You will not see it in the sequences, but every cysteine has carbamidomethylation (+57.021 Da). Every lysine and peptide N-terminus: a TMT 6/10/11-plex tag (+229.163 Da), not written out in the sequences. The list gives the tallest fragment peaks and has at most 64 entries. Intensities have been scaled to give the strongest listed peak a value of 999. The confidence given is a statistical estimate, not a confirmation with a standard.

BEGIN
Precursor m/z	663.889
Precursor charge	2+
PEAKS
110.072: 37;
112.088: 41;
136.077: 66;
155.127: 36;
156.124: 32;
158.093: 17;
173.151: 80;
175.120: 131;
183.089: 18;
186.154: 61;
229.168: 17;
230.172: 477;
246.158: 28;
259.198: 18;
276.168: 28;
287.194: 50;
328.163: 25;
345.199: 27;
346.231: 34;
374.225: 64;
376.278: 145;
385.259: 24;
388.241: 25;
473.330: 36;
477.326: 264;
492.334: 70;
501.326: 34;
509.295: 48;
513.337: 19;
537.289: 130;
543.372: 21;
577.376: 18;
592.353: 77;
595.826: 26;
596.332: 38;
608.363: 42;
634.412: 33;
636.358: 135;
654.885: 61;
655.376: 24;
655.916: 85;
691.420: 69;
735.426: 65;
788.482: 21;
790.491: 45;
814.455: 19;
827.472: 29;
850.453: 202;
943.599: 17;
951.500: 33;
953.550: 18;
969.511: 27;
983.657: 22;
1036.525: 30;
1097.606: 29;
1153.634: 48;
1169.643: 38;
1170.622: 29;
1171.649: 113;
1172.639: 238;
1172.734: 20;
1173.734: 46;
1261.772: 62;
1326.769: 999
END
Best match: GSYVVDTK (confident)
Modifications: only the fixed ones
Elemental formula: C54[13C]8H101N11[15N]2O18
Matched intensity: 63%
Bonds covered: 7 of 7
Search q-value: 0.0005
Observed mass: 1325.763 Da
Order not shown by the fragments: none
Peaks accounted for: 376.278 = y1, 477.326 = y2, 592.353 = y3, 691.420 = y4, 790.491 = y5, 953.550 = y6, 287.194 = b1, 374.225 = b2, 537.289 = b3, 636.358 = b4, 735.426 = b5, 850.453 = b6, 951.500 = b7, 259.198 = a1, 346.231 = a2, 509.295 = a3, 608.363 = a4, 654.885 = precursor-H2O++, 655.376 = precursor-NH3++, 1326.769 = precursor, 136.077 = imm(Y), 230.172 = whole tag

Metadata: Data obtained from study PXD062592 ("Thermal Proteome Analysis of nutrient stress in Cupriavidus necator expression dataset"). The sample under study is from Cupriavidus necator H16. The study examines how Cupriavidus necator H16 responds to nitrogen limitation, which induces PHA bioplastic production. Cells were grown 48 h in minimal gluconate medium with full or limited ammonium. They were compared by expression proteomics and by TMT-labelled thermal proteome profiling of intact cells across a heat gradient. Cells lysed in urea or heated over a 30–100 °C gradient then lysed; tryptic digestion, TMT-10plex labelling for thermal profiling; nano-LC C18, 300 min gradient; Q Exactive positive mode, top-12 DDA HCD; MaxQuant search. Sample details: strain: H16; material: cells. Enzyme: trypsin. MS instrument: Q Exactive. Fragment m/z values are singly charged equivalents where a charge could be assigned, and as recorded otherwise.